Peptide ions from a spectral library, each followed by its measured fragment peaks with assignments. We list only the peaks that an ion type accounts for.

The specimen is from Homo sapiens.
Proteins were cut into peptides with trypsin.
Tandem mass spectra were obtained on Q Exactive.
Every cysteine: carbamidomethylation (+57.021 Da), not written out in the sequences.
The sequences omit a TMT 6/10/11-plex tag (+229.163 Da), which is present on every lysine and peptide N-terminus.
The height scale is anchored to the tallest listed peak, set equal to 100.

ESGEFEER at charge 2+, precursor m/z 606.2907
112.09; 14.01 imm. R-17
120.08; 60.73 imm. F
158.09; 29.87 y1-17
175.12; 100.00 y1
187.07; 7.59 internal GE
230.17; 77.93 intact tag
249.12; 15.25 internal EF-28
274.10; 12.53 internal SGE
277.12; 13.27 internal EF
287.13; 8.40 y2-17
304.16; 50.34 y2
331.22; 17.57 a1
359.21; 22.26 b1
446.24; 12.50 b2
503.27; 14.25 b3
580.27; 17.37 y4
604.32; 25.73 a4
632.31; 70.41 b4
751.38; 17.18 a5
779.38; 26.57 b5
853.37; 20.46 y7
880.42; 7.76 a6
908.42; 15.68 b6
Probability: 99%

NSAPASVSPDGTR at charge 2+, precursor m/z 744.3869
158.09; 15.92 y1-17
169.10; 7.32 internal AP
175.12; 50.74 y1
213.09; 11.77 internal PD
230.17; 97.81 intact tag
316.22; 8.56 a1
333.19; 100.00 y3
344.21; 33.23 b1
403.25; 20.76 a2
431.24; 50.32 b2
474.29; 20.85 a3
502.28; 38.42 b3
528.24; 10.08 y5-17
545.27; 7.74 y5
632.30; 8.47 y6
670.37; 10.05 b5
739.39; 7.46 b6-18
757.40; 19.29 b6
856.47; 6.49 b7
986.49; 24.45 y10
1144.56; 10.82 y12
Probability: 99%

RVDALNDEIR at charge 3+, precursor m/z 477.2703
112.09; 10.91 imm. R-17
158.09; 19.17 y1-17
175.12; 65.97 y1
193.64; 20.57 b1^2
230.08; 9.79 internal ND
230.17; 17.64 intact tag
245.08; 6.27 internal DE
271.18; 13.56 y2-17
288.20; 61.72 y2
300.69; 100.00 b3^2
336.20; 10.06 b4^2
359.12; 10.59 internal NDE
392.75; 7.34 b5^2
417.24; 27.76 y3
449.77; 16.83 b6^2
468.31; 13.20 b2-17
507.28; 44.58 b7^2
532.27; 11.11 y4
583.34; 69.43 b3-17
600.37; 14.29 b3
629.29; 14.00 y5-17
646.31; 23.43 y5
654.38; 30.40 b4-17
759.40; 6.65 y6
767.46; 6.36 b5-17
830.43; 17.83 y7
1013.55; 7.78 b7
Probability: 99%

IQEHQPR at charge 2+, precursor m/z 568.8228
110.07; 52.19 imm. H
112.09; 8.89 imm. R-17
158.09; 11.33 y1-17
175.12; 20.01 y1
230.17; 100.00 intact tag
255.14; 17.34 y2-17
266.12; 16.65 internal HQ
272.17; 24.06 y2
315.26; 16.80 a1
343.25; 21.87 b1
369.21; 11.41 b4^2
395.17; 12.24 internal QEH
471.31; 23.36 b2
537.29; 27.17 y4
572.36; 20.06 a3
600.35; 54.55 b3
709.42; 15.88 a4
737.41; 23.03 b4
794.39; 12.13 y6
Probability: 99%

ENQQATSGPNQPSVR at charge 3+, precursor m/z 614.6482
158.09; 13.60 y1-17
175.12; 62.04 y1
212.10; 24.21 internal PN
230.17; 81.67 intact tag
359.21; 42.89 b1
441.24; 18.19 y4-17
445.26; 100.00 a2
458.27; 65.94 y4
473.25; 61.73 b2
573.32; 34.51 a3
601.31; 66.01 b3
700.37; 17.70 y6
701.37; 20.04 a4
729.37; 46.34 b4
797.43; 33.79 y7
800.40; 19.03 b5
854.45; 28.57 y8
941.48; 35.02 y9
1042.52; 21.41 y10
Probability: 99%